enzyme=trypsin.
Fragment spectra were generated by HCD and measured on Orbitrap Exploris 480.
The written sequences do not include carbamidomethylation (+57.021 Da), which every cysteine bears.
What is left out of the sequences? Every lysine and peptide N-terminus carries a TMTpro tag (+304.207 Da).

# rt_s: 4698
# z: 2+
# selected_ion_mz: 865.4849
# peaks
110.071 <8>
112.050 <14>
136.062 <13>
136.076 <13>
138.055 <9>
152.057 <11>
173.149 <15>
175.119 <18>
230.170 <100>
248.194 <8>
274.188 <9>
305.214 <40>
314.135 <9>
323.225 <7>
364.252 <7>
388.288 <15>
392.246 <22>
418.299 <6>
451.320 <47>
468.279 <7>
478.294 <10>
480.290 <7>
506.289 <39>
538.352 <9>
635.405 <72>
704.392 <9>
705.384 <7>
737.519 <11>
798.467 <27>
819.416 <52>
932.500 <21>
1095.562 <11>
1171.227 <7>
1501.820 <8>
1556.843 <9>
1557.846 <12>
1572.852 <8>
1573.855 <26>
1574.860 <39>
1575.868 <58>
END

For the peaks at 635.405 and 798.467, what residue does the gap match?
The two peaks differ by 163.062; this matches tyrosine (Y), residue mass 163.063.

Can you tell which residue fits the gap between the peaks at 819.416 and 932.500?
A difference of 113.084 is observed; it matches leucine or isoleucine (L/I), residue mass 113.084.

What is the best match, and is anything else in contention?
SNPTDIYPSK (prob. 0.99)

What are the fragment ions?
y1 = 451.320; y2 = 538.352; y3 = 635.405; y4 = 798.467; b1 = 392.246; b2 = 506.289; b4 = 704.392; b5 = 819.416; b6 = 932.500; b7 = 1095.562; a1 = 364.252; a2 = 478.294; internal PTD = 314.135; Imm-Y = 136.076; whole tag = 305.214

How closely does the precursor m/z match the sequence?
Using the theoretical m/z of 865.4844, one obtains an error of +0.5 ppm.

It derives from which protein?
Tuberin (TSC2, P49815), residues 1730 to 1739.

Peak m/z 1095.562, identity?
m/z 1095.562 is labelled b7, which refers to the first 7 residues (SNPTDIY), charge 1+.

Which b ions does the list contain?
b1, b2, b4, b5, b6 and b7.